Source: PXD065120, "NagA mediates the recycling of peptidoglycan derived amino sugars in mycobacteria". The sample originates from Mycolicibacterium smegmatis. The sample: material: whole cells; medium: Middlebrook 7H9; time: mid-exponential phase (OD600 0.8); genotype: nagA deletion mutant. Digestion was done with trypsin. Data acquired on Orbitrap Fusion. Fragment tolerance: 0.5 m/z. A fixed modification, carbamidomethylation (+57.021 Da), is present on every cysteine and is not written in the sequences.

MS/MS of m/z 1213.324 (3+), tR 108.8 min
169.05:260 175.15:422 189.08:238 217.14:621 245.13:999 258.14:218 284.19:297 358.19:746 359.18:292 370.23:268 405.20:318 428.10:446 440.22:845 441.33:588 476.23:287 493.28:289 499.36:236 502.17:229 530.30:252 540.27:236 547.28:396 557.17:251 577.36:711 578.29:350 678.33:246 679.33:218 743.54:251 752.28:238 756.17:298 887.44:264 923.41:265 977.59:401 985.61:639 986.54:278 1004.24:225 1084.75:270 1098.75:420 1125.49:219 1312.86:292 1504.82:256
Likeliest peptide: FAADAVAAGAVAVLTDPSGADLLAGTLDVPVLVHPAPR [low]
Measured neutral mass: 3636.950 Da
Annotated peaks:
y_1 175.15
b_4 405.20
y_4 440.22
b_5 476.23
y_9^2+ 493.28
a_6 547.28
y_5 577.36
y_5 iso1 578.29
y_19^2+ 977.59
y_9 985.61
y_9 iso1 986.54
y_10 or b_24^2+ 1084.75
y_12 1312.86